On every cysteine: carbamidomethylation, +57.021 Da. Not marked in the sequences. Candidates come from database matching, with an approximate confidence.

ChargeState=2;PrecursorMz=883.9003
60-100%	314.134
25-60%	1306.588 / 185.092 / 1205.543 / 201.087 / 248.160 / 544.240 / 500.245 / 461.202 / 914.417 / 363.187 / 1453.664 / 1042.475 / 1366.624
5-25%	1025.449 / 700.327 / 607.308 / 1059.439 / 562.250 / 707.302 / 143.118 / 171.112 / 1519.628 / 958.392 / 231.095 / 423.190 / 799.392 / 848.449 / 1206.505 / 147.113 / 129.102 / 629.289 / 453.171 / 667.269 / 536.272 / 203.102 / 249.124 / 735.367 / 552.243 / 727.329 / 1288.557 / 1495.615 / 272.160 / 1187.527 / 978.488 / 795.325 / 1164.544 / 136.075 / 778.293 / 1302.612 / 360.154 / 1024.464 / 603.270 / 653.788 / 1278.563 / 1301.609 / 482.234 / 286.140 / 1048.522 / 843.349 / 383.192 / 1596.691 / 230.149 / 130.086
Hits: no peptide assigned

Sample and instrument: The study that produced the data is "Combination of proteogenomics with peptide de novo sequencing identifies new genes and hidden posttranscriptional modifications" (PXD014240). Derived from Sordaria macrospora. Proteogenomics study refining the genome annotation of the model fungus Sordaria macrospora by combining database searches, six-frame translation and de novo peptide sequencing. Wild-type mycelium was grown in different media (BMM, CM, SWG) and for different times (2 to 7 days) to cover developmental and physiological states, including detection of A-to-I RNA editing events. Experimental condition: strain: R19027 (wild type); genotype: wild type; genome: PRJNA391581; material: mycelium; time: 7 days; medium: BMM liquid medium; method: trypsin digestion, pH 8. The protease used was trypsin.